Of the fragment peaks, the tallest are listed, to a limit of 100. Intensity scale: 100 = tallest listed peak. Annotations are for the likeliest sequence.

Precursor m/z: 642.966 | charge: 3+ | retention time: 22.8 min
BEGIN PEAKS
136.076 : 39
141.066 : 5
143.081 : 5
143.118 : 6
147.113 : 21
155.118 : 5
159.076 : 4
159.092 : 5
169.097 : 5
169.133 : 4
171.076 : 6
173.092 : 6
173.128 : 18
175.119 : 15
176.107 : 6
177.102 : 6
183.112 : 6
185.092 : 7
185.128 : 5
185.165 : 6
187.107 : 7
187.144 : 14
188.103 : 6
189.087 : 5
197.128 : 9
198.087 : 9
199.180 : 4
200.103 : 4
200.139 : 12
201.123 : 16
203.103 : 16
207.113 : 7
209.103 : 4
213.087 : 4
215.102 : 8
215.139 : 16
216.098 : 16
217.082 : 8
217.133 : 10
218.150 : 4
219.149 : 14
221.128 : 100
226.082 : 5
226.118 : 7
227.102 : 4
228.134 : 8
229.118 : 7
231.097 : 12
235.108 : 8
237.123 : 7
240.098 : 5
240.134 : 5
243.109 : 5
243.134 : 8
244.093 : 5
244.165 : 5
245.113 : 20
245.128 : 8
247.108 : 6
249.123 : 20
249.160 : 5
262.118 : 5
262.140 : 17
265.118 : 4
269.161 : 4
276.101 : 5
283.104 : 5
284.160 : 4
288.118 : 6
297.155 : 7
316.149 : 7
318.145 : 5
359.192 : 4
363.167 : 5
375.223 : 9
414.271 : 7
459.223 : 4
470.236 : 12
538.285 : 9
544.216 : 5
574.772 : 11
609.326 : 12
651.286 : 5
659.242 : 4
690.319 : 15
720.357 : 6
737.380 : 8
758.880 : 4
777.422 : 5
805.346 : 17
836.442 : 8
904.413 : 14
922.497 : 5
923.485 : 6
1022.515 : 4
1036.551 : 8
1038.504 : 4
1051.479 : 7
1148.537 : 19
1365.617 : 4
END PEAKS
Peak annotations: imm. Y at 136.076, y1 at 147.113, a2 at 203.103, b2-H2O at 213.087, b2 at 231.097, y2-NH3 at 245.113, y2 at 262.140, b3 at 288.118, internal QAY at 363.167, y3 at 375.223, y4 at 538.285, y5 at 609.326, y6-NH3 at 720.357, y6 at 737.380, y7 at 836.442, y16-H2O++ at 904.413, y9 at 1022.515
Rank 1: TEGVM[Oxidation]QNEADVQAYLDK
Reliability: 99%
Calculated mass: 1925.8677 Da
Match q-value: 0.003
Measured neutral mass: 1925.876 Da
Order not fixed by the main ion series: T1-E2, V4-E8, A9-D10

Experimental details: Digestion was done with trypsin. Tandem mass spectra were obtained on Q Exactive by means of HCD fragmentation.